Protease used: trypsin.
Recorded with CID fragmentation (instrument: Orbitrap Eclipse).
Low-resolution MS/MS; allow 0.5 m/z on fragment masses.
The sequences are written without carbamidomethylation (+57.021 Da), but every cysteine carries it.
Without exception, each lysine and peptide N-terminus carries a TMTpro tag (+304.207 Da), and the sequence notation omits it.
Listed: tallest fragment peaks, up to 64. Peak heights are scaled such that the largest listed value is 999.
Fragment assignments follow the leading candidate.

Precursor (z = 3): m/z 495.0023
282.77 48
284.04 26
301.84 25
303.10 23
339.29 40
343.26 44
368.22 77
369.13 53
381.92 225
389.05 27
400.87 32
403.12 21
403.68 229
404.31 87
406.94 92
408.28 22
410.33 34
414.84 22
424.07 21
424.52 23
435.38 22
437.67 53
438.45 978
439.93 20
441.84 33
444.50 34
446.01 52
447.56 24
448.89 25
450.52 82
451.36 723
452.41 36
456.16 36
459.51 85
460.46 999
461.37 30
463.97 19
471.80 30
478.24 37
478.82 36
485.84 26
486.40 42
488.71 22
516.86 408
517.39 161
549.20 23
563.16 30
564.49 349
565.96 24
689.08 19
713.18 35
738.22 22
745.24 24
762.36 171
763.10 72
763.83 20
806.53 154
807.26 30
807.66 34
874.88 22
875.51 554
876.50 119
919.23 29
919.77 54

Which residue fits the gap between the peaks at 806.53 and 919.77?
A residue mass of 113.08, that of leucine or isoleucine (L/I), matches the observed gap of 113.24.

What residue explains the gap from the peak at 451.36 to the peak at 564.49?
The two peaks differ by 113.13; this matches leucine or isoleucine (L/I), residue mass 113.08.

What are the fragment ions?
y1 at 451.36, y2 at 564.49, b5 at 806.53, b5^2+ at 403.68, b6 at 919.77, b6^2+ at 460.46, b7^2+ or y7^2+ at 516.86

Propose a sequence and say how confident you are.
FVLAALLK (0.95)

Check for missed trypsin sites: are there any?
No, none.

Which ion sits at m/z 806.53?
The peak at m/z 806.53 is b5: the first 5 residues (FVLAA), charge 1+.

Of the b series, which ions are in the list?
b5 and b6.

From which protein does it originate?
HECT-type E3 ubiquitin transferase (Herc1, E9PZP8), residues 1266 to 1273.